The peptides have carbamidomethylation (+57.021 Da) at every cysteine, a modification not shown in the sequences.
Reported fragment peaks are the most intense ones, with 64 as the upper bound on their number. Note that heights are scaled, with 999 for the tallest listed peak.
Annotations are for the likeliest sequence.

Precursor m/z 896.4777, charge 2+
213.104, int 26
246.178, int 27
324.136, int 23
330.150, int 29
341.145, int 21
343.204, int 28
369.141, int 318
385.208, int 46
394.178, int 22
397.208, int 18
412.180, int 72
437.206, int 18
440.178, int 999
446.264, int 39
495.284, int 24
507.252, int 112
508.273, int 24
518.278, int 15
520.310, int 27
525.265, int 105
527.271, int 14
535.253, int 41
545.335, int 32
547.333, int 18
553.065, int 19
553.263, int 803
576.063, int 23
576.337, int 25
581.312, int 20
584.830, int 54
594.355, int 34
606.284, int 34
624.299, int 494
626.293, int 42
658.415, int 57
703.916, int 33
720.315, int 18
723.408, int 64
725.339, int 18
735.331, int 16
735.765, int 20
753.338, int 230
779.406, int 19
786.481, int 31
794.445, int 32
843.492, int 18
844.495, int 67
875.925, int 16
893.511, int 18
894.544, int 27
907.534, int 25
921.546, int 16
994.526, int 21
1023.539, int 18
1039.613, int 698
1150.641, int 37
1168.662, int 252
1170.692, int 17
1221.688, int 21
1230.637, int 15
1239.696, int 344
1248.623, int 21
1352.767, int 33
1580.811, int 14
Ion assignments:
y2: 246.178
a4: 341.145
b4: 369.141
internal ALAE: 385.208
internal AEPV: 397.208
a5: 412.180
b5: 440.178
y4: 446.264
y10++: 520.310
a6: 525.265
b6-H2O: 535.253
y5: 545.335
b6: 553.263
y11++: 584.830
b7-H2O: 606.284
b7: 624.299
y6: 658.415
b8-H2O: 735.331
b8: 753.338
y7: 786.481
y8: 843.492
y10: 1039.613
y11-H2O: 1150.641
y11: 1168.662
y12-H2O: 1221.688
y12: 1239.696
y13: 1352.767
Rank 1: (pyro)-QAADALAEPVGQIVEAVK
Reliability: 99%
Mods: cyclisation to pyroglutamate on the N-terminus
Precursor error: -0.3 ppm
Cleavages seen: 11 of 17
Protein: Cell shape-determining protein MreB (mreB, A0A0H3C7V4)
Location: 254-271
Observed mass: 1790.941 Da

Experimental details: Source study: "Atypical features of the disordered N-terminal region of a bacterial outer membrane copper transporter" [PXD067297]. The specimen is from Caulobacter vibrioides NA1000. Sample conditions: strain: NA1000; medium: PYE. Protease: trypsin. Spectrometer: timsTOF Pro.